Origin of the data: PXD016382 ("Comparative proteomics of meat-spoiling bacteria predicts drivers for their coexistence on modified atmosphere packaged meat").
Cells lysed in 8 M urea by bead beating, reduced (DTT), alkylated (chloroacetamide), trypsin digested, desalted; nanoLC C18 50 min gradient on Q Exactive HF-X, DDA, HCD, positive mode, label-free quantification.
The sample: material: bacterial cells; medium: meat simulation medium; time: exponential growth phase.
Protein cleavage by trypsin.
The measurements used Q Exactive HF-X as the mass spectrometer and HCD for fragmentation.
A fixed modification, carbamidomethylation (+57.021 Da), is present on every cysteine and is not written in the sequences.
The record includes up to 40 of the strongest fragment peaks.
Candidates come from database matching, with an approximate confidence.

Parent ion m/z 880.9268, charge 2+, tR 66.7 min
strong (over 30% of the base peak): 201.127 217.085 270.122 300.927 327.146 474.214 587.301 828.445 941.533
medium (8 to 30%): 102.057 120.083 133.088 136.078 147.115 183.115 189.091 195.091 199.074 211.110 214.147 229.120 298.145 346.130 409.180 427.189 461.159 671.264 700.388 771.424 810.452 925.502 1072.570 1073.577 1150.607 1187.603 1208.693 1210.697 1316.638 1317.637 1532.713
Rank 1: EVSEEDMLGALLFGHN
How sure: 70%
Alternatives: EVSEEDMLGALIFGHN [30%]
Measured neutral mass: 1759.839 Da
Annotation (best match): 102.057 a1; 120.083 imm(F); 189.091 SE-CO internal; 195.091 GH internal; 199.074 SE-H2O internal; 201.127 a2; 211.110 b2-H2O; 217.085 SE internal; 229.120 b2; 270.122 y2; 298.145 b3-H2O; 327.146 y3; 346.130 SEE internal; 427.189 b4-H2O; 461.159 SEED internal; 474.214 y4; 587.301 y5; 671.264 b6-H2O; 700.388 y6; 771.424 y7; 828.445 y8; 941.533 y9; 1072.570 y10; 1073.577 y10 isotope; 1187.603 y11; 1316.638 y12; 1317.637 y12 isotope; 1532.713 y14